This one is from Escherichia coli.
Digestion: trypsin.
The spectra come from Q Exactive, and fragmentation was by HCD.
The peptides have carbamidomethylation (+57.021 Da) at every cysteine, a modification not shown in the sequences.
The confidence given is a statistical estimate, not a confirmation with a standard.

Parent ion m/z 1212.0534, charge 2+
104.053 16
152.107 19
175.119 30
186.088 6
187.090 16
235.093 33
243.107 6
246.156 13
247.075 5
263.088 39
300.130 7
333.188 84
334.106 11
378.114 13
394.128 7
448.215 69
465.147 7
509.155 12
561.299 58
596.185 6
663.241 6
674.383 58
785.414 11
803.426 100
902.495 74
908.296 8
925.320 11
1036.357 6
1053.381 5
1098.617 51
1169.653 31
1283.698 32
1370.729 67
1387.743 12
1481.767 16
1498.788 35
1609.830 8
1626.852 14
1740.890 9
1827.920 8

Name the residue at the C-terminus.
R = arginine.

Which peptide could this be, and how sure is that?
1) MMMDSSNQQSNAK[+68.0262]VELLDSAR (prob. 0.99)

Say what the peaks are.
{"imm. M": 104.053, "y1+": 175.119, "int(NA)": 186.088, "a2+": 235.093, "int(NQ)": 243.107, "y2+": 246.156, "int(MD)": 247.075, "b2+": 263.088, "y3+": 333.188, "int(MDS)": 334.106, "int(MMD)": 378.114, "b3+": 394.128, "y4+": 448.215, "int(MMDS)": 465.147, "b4+": 509.155, "y5+": 561.299, "b5+": 596.185, "y6+": 674.383, "y7-H2O+": 785.414, "y7+": 803.426, "y8+": 902.495, "b8-NH3+": 908.296, "b8+": 925.320, "b9-NH3+": 1036.357, "b9+": 1053.381, "y9+": 1098.617, "y10+": 1169.653, "y11+": 1283.698, "y12+": 1370.729, "y13-NH3+": 1481.767, "y13+": 1498.788, "y14-NH3+": 1609.830, "y14+": 1626.852, "y15+": 1740.890, "y16+": 1827.920}

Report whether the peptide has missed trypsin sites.
No missed cleavages.

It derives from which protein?
Methyl-accepting chemotaxis protein II (tar, P07017), residues 74 to 94.

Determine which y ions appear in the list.
y1, y2, y3, y4, y5, y6, y7, y8, y9, y10, y11, y12, y13, y14, y15 and y16.

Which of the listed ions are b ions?
b2, b3, b4, b5, b8 and b9.